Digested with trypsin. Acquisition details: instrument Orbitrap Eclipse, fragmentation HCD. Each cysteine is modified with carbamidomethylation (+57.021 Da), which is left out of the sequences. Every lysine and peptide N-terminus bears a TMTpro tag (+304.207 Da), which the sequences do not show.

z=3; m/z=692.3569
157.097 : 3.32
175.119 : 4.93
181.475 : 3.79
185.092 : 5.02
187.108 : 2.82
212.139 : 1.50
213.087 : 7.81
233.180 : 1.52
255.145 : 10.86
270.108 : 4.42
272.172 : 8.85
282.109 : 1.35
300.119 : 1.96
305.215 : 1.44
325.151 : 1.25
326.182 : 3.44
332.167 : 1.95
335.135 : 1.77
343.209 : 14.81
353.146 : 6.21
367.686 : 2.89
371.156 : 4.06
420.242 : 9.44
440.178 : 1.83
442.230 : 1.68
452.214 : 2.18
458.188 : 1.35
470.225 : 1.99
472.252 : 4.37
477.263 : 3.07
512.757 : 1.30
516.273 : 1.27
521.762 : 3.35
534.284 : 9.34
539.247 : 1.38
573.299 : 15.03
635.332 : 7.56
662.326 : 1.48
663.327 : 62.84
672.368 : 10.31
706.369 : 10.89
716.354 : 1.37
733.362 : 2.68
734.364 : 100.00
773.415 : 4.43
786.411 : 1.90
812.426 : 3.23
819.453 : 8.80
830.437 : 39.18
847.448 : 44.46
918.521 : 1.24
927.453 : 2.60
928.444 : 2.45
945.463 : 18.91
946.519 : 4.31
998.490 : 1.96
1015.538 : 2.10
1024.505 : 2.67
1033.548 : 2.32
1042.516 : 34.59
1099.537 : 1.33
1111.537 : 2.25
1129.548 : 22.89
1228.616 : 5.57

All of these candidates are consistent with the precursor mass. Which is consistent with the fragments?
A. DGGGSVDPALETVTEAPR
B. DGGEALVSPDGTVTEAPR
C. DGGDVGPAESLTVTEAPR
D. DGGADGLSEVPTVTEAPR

B - DGGEALVSPDGTVTEAPR. The number of matched b and y ions is 11 for A, 21 for B, 10 for C and 10 for D.

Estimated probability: 99%
Assigned peaks: 157.097 (SP-28 internal), 175.119 (y1), 185.092 (SP internal), 187.108 (VS internal), 213.087 (PD internal), 255.145 (y2-17), 270.108 (PDG internal), 272.172 (y2), 282.109 (SPD-18 internal), 300.119 (SPD internal), 305.215 (intact tag), 326.182 (y3-17), 343.209 (y3), 371.156 (PDGT internal), 420.242 (b1), 470.225 (PDGTV internal), 472.252 (y4), 477.263 (b2), 512.757 (y10-18^2+), 516.273 (b3-18), 521.762 (y10^2+), 534.284 (b3), 573.299 (y5), 635.332 (a4), 663.327 (b4), 672.368 (y6), 706.369 (a5), 716.354 (b5-18), 734.364 (b5), 773.415 (y7), 812.426 (y8-18), 819.453 (a6), 830.437 (y8), 847.448 (b6), 918.521 (a7), 927.453 (y9-18), 928.444 (y9-17), 945.463 (y9), 946.519 (b7), 1015.538 (b8-18), 1024.505 (y10-18), 1033.548 (b8), 1042.516 (y10), 1111.537 (y11-18), 1129.548 (y11), 1228.616 (y12)